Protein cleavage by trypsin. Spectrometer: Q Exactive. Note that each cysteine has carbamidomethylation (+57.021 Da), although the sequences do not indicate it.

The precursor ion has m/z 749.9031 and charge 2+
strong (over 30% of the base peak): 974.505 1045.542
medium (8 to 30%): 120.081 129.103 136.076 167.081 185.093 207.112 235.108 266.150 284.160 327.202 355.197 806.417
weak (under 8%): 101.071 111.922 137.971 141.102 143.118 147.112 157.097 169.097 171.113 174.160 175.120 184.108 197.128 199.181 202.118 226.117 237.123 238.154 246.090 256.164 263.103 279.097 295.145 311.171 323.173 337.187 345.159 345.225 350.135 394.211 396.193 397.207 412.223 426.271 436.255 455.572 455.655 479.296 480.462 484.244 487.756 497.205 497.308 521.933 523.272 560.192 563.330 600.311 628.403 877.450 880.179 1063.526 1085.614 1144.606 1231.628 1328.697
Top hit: GLPSVAPAGGEAFVAR, 99%
Calculated mass: 1497.7940 Da; Precursor mass error: -1.6 ppm; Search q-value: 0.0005; Measured neutral mass: 1497.792 Da
Peak identities: y1 (175.12) | y3 (345.23) | y5 (563.33) | y8 (806.42) | y9 (877.45) | y10 (974.51) | y10^2+ (487.76) | y11 (1045.54) | y11^2+ (523.27) | y12 (1144.61) | y13 (1231.63) | y14 (1328.70) | b2 (171.11) | b4 (355.20) | b4-H2O (337.19) | b5-H2O (436.26) | a2 (143.12) | a4 (327.20) | int(AP-CO) (141.10) | int(PS-CO) (157.10) | int(PS-H2O) (167.08) | int(AP) (169.10) | int(PS) (185.09) | int(PAG) (226.12) | int(PSV-H2O) (266.15) | int(PSV) (284.16) | F immonium (120.08)